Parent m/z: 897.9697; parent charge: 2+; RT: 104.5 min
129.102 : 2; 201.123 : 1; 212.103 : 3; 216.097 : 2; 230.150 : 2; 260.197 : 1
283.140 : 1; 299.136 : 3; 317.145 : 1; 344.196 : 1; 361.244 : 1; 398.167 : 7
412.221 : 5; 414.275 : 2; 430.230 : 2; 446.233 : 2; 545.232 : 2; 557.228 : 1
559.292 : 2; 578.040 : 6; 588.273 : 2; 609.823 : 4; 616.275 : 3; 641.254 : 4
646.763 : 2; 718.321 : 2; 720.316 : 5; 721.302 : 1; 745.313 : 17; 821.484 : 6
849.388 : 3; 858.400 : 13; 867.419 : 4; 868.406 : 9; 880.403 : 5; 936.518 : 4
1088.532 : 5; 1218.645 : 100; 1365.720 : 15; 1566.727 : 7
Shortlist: {"LSQTFPNADFAEITKL": "fairly confident, 90%"}
PTMs: none
Calculated monoisotopic mass: 1793.9200 Da
Matched intensity: 63%
Cleavages seen: 7 of 15
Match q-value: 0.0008
From protein: Albumin (Alb, P07724)
Precursor neutral mass: 1793.925 Da
Order taken from the database: L1-S2, Q3-T4, P6-A8, F10-I13, K15-L16
Explained peaks:
mz,ion
201.123,b2
212.103,int PN
216.097,int SQ
230.150,int TK
260.197,y2
283.140,int PNA
299.136,int SQT-H2O
317.145,int SQT
361.244,y3
398.167,int PNAD
412.221,b4-H2O
430.230,b4
559.292,b5-H2O
609.823,y11(2+)
616.275,int PNADFA
821.484,y7
936.518,y8
1218.645,y11
1365.720,y12

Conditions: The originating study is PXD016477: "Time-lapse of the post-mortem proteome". The sample under study is from Mus musculus. Dentaries cleaned, crushed, HCl-demineralised; pellet resuspended in ammonium bicarbonate/DTT/urea, trypsin digested; nano-LC C18 120 min gradient on Q Exactive, DDA top-10, label-free spectral counting. Experimental condition: strain: CBB6F1; material: mandible (dentary); genotype: wild type; treatment: post-mortem at 21 °C; time: 24 h post-mortem. The digesting enzyme was trypsin. The peptides were measured on Q Exactive.